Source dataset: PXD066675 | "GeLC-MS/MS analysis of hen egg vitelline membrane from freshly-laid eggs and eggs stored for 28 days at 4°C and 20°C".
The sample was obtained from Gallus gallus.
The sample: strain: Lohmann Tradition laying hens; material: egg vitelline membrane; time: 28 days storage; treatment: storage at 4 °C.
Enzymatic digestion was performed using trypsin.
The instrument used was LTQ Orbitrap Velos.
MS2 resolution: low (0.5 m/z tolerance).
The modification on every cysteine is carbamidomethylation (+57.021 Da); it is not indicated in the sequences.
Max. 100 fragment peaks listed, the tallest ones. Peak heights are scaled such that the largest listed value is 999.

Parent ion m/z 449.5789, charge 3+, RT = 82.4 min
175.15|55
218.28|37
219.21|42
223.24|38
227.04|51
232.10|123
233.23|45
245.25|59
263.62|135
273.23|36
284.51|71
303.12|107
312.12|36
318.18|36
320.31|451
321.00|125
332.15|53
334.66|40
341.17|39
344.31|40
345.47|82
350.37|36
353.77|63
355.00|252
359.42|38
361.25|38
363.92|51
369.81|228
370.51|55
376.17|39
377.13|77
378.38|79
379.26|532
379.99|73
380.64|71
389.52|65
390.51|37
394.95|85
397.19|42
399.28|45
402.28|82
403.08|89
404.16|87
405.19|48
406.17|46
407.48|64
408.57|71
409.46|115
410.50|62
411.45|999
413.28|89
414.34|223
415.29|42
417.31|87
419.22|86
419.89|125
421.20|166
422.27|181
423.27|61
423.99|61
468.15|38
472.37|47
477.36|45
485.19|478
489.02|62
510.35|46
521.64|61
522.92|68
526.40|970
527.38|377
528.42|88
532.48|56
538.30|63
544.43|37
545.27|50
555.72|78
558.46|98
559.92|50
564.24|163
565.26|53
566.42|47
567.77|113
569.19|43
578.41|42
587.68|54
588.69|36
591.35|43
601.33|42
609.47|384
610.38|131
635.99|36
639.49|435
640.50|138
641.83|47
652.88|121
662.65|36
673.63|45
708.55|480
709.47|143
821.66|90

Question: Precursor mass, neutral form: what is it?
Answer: The calculation (m/z − 1.00728) × 3 returns 1345.715 Da.

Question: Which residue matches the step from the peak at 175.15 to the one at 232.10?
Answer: The gap equals 56.95 and corresponds to glycine (G), which has a residue mass of 57.02.

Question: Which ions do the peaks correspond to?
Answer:
m/z 175.15: y1
m/z 232.10: y2
m/z 320.31: y5 2+
m/z 355.00: b7 2+
m/z 369.81: y6 2+
m/z 379.26: y3
m/z 411.45: b8 2+
m/z 485.19: b9 2+
m/z 526.40: y4
m/z 527.38: y4 isotope
m/z 538.30: b5
m/z 558.46: b10 2+
m/z 609.47: b6
m/z 610.38: b6 isotope
m/z 639.49: y5
m/z 640.50: y5 isotope
m/z 708.55: b7
m/z 709.47: b7 isotope
m/z 821.66: b8

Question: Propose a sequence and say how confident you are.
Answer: HIATDAVLFFGR - 99%

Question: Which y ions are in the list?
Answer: y1, y2, y3, y4, y5 and y6.